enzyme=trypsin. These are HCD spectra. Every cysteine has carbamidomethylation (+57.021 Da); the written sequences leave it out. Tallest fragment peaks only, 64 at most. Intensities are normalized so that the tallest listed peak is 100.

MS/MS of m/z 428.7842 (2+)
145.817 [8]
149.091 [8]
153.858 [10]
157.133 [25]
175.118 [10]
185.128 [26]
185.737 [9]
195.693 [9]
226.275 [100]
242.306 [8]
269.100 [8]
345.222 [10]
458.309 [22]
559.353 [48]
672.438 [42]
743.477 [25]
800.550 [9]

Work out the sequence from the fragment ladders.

Precursor m/z = 428.7842, charge = 2+, neutral mass = 855.554 Da.

Take water plus a proton (19.018) as the start and read the y series from the C-terminus:
y1 175.118: +156.100 = R
y3 345.222: +170.104 = perhaps A + V, or G + L/I (order unknown)
y4 458.309: +113.087 = L/I
y5 559.353: +101.044 = T
y6 672.438: +113.085 = L/I
y7 743.477: +71.039 = A
Taking the last y ion from MH+ leaves 113.08 = L/I

Putting the steps together: LALTL[gap 170.104]R. This is not a full sequence. I and L are not distinguished.

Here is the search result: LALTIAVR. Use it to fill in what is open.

170.104: AV, 170.106 by calculation
The whole peptide comes to 855.554 Da, against 855.554 measured.

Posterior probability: 99%
Annotation:
mz,ion
157.13,a2
175.12,y1
185.13,b2
345.22,y3
458.31,y4
559.35,y5
672.44,y6
743.48,y7